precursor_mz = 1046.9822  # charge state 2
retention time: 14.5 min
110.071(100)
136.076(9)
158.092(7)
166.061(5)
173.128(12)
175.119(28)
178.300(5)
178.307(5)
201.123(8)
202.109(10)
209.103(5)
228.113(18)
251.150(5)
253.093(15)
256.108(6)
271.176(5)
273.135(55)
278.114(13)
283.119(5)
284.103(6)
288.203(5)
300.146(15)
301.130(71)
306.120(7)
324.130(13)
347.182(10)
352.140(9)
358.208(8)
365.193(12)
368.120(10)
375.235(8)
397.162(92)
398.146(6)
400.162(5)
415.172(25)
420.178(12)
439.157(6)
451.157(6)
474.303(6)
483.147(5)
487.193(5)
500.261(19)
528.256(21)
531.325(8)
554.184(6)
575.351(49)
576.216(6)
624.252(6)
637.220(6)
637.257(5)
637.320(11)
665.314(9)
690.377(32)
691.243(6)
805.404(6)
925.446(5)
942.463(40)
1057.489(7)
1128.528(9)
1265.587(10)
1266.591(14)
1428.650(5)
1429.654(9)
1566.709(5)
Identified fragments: imm. H = 110.071 | b3-H2O = 397.162 | b2 = 301.130 | a2 = 273.135 | y5 = 575.351 | y8 = 942.463 | y6 = 690.377 | y1 = 175.119 | b3 = 415.172 | b4 = 528.256 | a4 = 500.261 | internal DH = 253.093 | y11 13C = 1266.591 | internal YN = 278.114 | internal HAD = 324.130 | internal NIH = 365.193 | internal TV-CO = 173.128 | a5 = 637.320 | y11 = 1265.587 | internal DHD = 368.120 | y10 = 1128.528 | b5 = 665.314 | imm. Y = 136.076 | y3-NH3 = 358.208 | y3 = 375.235 | internal TV = 201.123 | y1-NH3 = 158.092 | y9 = 1057.489 | y4 = 474.303 | y7 = 805.404 | internal ADHD = 439.157 | b3-NH3 = 398.146 | internal IH = 251.150 | internal HA = 209.103 | y2 = 288.203 | y2-NH3 = 271.176 | internal DHDD = 483.147 | y12 = 1428.650 | internal YHAD = 487.193 | y8-NH3 = 925.446 | b2-H2O = 283.119
Best candidate: HYNIHYHADHDDTVSIR
Probability: 0.99
Alternative assignments: n/a
Mods: none | Precursor mass error: -0.6 ppm | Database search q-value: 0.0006 | Precursor neutral mass: 2091.950 Da | Termini: one end was not made by the enzyme | Residues the ladder does not order: H1-Y2

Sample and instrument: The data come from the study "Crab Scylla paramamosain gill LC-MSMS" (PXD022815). The sample was prepared from Scylla paramamosain. Cleavage enzyme: trypsin. Instrument: Orbitrap Fusion Lumos (fragmentation by HCD).